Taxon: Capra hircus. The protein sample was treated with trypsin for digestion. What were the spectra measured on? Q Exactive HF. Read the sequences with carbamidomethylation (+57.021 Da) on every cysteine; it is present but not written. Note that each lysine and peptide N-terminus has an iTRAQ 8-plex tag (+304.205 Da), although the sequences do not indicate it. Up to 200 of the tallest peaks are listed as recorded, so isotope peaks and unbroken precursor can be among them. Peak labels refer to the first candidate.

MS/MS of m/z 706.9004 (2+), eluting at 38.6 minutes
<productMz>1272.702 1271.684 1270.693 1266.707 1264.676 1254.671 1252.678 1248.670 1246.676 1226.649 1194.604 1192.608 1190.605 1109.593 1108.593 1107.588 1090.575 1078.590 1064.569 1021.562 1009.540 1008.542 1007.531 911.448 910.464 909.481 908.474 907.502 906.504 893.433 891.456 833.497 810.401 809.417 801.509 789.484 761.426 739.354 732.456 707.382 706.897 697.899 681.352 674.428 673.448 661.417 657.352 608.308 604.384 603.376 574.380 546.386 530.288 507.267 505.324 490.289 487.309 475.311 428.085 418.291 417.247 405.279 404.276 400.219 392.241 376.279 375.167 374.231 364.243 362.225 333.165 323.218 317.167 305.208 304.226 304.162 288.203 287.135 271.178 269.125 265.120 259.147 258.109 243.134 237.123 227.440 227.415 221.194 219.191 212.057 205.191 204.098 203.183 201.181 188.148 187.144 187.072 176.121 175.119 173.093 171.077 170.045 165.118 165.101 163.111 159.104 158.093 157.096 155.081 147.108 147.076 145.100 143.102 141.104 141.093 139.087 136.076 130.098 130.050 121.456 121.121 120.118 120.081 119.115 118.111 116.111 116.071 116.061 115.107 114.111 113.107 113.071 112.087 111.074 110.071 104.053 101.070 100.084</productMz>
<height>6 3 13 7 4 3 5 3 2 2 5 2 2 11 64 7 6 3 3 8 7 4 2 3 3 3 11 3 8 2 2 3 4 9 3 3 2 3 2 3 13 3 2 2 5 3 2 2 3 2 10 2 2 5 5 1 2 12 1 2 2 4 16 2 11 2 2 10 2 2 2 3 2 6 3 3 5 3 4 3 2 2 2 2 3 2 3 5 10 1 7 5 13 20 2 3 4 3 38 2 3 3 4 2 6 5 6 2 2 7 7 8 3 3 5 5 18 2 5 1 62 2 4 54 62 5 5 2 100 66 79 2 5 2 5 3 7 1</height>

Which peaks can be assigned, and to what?
112.087 -> immonium R-17; 113.107 -> tag reporter; 114.111 -> tag reporter; 115.107 -> tag reporter; 116.111 -> tag reporter; 118.111 -> tag reporter; 119.115 -> tag reporter; 120.118 -> tag reporter; 121.121 -> tag reporter; 136.076 -> immonium Y; 158.093 -> y1-17; 175.119 -> y1; 176.121 -> y1 M+1; 287.135 -> y2-17; 304.162 -> y2; 364.243 -> a1; 392.241 -> b1; 400.219 -> y3-17; 417.247 -> y3; 487.309 -> b2-18; 505.324 -> b2; 604.384 -> b3; 661.417 -> b4; 681.352 -> y5; 697.899 -> precursor-18^2; 732.456 -> b5; 809.417 -> y7; 833.497 -> b6; 891.456 -> y8-17; 908.474 -> y8; 909.481 -> y8 M+1; 1021.562 -> y9

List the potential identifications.
SLVGATYIER
ID confidence: confident, 99%
Competing matches: none found

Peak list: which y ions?
y1, y2, y3, y5, y7, y8 and y9.

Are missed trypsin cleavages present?
It has none.